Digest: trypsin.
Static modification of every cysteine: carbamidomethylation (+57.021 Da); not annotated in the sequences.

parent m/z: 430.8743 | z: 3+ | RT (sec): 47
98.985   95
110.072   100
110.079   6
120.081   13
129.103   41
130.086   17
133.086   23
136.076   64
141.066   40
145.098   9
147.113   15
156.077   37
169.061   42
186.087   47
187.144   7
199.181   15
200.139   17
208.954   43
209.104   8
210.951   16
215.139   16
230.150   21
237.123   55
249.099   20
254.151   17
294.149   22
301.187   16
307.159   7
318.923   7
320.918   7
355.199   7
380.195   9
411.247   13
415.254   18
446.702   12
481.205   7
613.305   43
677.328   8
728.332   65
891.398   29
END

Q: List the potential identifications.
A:
1. ANLTYDSDRVH (prob. 99%)

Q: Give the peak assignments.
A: imm(H) at 110.072 | imm(Y) at 136.076 | y1 at 156.077 | b2-NH3 at 169.061 | b2 at 186.087 | internal LT-CO at 187.144 | internal LT at 215.139 | y5 2+ at 307.159 | y3 at 411.247 | y5 at 613.305 | y6 at 728.332 | y7 at 891.398

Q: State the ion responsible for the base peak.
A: m/z 110.072 is due to imm(H), that is, the immonium ion of histidine.